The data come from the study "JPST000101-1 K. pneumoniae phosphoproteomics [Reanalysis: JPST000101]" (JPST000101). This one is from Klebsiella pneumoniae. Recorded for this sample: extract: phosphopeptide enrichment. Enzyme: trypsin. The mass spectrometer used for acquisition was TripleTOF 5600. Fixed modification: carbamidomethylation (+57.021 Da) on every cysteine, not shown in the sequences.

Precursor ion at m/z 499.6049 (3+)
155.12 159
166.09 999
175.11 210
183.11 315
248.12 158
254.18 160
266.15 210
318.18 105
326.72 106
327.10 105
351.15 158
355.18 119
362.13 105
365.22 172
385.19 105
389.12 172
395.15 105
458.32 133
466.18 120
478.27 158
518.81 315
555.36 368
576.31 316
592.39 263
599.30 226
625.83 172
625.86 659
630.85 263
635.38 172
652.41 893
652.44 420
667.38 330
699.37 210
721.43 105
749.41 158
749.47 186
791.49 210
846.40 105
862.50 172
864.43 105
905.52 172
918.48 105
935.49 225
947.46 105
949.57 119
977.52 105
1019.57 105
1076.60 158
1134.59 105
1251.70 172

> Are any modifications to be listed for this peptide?
Yes, this peptide has oxidation on M2.

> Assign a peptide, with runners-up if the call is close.
VM(+15.99)VDNNRPPAVLR - 0.99

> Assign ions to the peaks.
y5 555.36; y6 652.41; y9^2+ 518.81; y10^2+ 576.31; y11^2+ 625.86; y12^2+ 699.37; y6-17 635.38; y7-17 791.49; y8-17 905.52; y9-17 1019.57; y10-17 1134.59; b2-64 183.11; a3 318.18; precursor-64^3+ 478.27; int PPAV 365.22; int NNR 385.19

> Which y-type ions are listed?
y5, y6, y9, y10, y11 and y12.

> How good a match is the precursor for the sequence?
The theoretical m/z is 499.6049, which gives an error of 0.0 ppm.

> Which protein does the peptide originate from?
Fructose-bisphosphate aldolase class 1 (fbaB, A0AB74GY96), residues 39 to 51; number of other genes with the same peptide: 3.